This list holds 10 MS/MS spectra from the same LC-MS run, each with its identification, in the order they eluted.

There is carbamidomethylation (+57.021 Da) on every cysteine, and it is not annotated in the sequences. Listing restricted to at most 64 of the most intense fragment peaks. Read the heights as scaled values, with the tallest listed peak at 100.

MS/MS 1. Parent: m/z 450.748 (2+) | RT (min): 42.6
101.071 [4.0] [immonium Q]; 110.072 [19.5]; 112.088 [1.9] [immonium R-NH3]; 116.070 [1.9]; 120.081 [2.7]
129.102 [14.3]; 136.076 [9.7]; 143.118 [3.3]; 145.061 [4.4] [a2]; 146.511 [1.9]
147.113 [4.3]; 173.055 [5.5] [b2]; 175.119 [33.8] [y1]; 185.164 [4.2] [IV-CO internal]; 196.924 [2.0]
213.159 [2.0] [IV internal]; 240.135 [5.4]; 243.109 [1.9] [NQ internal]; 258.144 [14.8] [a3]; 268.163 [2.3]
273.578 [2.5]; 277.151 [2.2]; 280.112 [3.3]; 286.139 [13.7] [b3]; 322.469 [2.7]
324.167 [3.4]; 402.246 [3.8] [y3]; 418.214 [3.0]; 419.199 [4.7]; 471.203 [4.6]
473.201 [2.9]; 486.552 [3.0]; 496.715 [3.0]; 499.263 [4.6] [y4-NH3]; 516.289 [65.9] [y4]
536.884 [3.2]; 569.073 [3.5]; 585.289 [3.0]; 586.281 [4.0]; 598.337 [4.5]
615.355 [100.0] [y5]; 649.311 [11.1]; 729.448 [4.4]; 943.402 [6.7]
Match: DGIVNQVR [0.95]

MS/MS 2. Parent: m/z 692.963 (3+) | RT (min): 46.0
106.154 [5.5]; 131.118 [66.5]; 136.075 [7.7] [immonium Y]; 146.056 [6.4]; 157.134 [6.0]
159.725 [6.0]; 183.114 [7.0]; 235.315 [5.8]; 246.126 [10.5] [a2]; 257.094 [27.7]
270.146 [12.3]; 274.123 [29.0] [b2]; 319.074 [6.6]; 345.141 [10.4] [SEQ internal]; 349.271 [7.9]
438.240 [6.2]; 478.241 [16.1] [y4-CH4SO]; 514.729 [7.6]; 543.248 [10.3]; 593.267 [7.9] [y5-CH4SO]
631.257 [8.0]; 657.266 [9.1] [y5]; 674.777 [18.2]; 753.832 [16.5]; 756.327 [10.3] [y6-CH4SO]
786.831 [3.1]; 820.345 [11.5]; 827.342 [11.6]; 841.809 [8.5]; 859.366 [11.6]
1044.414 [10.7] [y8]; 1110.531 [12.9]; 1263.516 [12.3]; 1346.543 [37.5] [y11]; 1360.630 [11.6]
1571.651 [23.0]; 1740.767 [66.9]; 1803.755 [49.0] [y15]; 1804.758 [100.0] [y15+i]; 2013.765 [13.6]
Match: LCSEQLSSQSHYDYGM[Oxidation]R [0.90]

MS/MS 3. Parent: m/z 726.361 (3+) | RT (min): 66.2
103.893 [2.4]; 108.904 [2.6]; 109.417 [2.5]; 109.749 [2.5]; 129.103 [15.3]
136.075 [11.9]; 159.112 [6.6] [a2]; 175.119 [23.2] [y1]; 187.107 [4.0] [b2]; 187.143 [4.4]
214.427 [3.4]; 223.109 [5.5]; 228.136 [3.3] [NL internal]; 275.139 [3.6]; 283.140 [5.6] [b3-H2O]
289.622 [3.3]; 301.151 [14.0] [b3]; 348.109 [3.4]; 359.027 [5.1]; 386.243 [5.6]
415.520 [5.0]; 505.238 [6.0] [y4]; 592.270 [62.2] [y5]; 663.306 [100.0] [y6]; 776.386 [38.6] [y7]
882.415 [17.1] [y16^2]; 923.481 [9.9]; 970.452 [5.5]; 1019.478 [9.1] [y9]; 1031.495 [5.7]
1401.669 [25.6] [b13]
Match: VSNLSTLKDEANELASNTDR [0.90]

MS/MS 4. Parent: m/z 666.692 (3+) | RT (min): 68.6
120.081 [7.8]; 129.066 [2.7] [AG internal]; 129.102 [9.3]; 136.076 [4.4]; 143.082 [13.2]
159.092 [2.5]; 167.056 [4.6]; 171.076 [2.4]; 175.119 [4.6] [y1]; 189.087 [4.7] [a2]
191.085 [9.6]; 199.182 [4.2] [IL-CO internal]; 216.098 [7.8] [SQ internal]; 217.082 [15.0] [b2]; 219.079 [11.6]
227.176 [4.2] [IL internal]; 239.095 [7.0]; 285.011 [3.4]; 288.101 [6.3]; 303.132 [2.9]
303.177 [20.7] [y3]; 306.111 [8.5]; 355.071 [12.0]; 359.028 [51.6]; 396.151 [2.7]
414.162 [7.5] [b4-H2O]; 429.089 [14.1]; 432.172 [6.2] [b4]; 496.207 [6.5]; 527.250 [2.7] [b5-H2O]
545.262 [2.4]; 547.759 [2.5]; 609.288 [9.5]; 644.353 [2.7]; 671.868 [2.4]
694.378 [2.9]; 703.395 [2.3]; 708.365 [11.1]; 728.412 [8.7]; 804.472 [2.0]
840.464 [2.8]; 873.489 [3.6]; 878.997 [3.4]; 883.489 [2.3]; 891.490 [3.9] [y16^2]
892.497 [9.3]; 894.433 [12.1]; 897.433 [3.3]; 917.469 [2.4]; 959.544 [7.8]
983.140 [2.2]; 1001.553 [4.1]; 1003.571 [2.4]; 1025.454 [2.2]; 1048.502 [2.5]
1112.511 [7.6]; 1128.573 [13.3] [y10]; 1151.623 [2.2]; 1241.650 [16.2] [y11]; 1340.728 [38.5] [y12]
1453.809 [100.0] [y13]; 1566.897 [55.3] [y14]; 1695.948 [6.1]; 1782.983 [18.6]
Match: TDSQILVLTNLRPEDAGR [0.90]

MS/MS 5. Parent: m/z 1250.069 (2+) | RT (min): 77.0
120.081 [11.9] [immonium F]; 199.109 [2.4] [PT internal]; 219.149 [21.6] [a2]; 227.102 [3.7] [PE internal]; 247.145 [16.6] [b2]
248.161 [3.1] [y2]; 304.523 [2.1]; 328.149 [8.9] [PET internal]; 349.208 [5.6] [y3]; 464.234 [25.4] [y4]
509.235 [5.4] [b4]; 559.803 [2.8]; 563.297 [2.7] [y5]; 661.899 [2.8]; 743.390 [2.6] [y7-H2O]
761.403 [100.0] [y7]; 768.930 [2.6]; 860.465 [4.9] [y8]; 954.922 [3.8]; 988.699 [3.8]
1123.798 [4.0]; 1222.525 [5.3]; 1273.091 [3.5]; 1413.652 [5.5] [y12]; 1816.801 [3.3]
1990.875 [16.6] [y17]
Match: FVFDPETSYYDM[Oxidation]QVPTVDTTK [0.90]

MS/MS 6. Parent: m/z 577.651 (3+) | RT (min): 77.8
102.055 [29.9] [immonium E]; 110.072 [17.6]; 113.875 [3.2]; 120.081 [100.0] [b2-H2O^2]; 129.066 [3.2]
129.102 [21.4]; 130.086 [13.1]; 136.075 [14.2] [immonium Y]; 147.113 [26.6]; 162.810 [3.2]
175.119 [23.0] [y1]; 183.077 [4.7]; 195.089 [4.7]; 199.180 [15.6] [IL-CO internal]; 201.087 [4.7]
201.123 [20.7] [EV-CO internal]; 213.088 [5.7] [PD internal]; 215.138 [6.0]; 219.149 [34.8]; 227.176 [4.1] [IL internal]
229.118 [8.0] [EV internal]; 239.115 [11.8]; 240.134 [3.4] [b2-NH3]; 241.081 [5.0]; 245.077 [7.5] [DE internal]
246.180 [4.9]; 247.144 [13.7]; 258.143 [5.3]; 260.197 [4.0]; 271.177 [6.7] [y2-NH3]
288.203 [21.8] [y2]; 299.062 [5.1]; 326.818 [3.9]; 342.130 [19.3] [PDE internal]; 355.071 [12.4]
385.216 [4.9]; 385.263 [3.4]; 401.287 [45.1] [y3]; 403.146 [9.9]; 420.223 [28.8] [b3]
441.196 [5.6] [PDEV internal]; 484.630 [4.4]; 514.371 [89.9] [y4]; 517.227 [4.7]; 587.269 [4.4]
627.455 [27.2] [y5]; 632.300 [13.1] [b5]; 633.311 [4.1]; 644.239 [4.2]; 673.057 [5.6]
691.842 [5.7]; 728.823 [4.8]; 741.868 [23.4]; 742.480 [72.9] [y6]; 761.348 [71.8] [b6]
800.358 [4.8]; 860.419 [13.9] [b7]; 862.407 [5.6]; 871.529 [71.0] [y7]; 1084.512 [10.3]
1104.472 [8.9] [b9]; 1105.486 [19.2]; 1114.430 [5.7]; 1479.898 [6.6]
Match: KQYPDEVEDILLLR [0.99]

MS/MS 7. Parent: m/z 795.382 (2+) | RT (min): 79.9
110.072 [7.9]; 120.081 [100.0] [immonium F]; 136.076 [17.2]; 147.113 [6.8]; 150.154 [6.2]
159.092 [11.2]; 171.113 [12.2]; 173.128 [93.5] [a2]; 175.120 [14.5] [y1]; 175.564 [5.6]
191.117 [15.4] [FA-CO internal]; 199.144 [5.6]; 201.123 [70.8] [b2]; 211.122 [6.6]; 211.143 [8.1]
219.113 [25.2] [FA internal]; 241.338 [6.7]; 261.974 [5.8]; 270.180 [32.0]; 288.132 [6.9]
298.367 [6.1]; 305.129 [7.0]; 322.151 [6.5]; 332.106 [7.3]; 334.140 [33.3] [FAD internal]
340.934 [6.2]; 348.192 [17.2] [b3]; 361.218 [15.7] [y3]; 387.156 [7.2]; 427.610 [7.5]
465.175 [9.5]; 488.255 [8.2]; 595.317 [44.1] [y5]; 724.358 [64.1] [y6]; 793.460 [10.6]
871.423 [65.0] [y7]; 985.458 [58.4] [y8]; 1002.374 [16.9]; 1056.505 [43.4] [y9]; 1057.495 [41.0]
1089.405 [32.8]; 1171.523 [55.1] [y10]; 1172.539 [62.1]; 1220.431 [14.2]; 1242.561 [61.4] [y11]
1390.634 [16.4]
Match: SIFADANFESFSVR [0.99]

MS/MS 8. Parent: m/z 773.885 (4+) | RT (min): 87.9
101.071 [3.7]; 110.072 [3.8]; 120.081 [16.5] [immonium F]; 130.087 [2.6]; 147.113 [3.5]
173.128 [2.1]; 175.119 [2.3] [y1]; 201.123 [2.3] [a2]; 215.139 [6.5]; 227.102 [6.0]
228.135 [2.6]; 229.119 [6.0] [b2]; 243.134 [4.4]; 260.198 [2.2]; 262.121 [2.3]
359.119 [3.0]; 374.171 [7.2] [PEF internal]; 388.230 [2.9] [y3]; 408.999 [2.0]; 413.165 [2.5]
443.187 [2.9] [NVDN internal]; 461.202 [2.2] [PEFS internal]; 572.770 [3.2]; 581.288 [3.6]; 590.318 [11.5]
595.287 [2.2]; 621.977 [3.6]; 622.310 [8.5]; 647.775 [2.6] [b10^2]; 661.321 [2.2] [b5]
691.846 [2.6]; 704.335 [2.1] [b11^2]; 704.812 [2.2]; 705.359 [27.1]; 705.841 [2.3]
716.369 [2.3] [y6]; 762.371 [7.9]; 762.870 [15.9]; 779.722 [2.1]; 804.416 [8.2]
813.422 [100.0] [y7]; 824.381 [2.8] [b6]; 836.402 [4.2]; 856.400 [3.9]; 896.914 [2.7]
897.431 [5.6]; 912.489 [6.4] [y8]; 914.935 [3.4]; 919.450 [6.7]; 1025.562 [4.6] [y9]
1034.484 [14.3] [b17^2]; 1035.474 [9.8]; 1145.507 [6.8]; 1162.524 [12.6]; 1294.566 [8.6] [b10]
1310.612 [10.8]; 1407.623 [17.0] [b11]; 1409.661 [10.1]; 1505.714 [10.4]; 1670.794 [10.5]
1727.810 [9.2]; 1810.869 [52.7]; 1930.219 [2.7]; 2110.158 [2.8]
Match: VEEFRYPEDEIPEFSSILVPNVDNVR [0.90]
Likely also present: EIISIHSFHDMVNFGTVQDDVDGCLLK (4+), giving 147.113 y1 | 243.134 b2 | 260.198 y2 | 705.359 y6 | 919.450 y8 | 1310.612 b11 | 1670.794 b14 | 1727.810 b15

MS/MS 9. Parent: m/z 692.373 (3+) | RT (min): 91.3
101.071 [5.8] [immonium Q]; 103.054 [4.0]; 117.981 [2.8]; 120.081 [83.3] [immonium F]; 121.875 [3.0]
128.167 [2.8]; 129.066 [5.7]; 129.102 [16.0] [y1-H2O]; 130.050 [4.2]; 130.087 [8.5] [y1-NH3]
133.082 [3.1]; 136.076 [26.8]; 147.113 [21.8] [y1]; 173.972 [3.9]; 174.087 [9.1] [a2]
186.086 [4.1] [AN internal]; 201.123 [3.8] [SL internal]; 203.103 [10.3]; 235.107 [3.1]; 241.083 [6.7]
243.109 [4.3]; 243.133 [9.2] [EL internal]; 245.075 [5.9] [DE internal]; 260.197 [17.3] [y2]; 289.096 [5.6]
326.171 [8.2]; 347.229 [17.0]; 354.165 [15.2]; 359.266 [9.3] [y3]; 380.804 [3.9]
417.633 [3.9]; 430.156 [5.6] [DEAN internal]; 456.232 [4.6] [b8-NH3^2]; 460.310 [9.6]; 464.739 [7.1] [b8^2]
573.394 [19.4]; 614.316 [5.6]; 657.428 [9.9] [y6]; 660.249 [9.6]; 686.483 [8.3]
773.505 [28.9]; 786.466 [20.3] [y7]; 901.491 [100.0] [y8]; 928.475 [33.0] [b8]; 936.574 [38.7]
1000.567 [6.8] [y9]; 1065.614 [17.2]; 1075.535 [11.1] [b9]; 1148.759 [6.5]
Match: NSLKELQDFVDEANIVLK [0.90]

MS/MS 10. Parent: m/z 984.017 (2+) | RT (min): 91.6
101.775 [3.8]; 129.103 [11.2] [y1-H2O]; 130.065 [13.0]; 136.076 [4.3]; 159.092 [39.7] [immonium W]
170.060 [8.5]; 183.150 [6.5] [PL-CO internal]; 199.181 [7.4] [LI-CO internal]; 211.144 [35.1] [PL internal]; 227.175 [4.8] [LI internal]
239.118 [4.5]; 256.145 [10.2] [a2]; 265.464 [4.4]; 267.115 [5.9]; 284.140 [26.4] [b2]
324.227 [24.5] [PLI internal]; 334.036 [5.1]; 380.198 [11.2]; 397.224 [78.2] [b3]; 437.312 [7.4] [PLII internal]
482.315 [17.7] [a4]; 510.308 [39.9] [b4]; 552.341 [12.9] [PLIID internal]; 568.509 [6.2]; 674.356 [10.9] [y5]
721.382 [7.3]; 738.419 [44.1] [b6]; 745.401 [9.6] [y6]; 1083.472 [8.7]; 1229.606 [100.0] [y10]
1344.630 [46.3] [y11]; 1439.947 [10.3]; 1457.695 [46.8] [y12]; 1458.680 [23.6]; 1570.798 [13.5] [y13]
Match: WPLIIDPQMQANNWIK [0.90]

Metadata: organism=Drosophila melanogaster. The digestion used trypsin. MS/MS acquired on Q Exactive.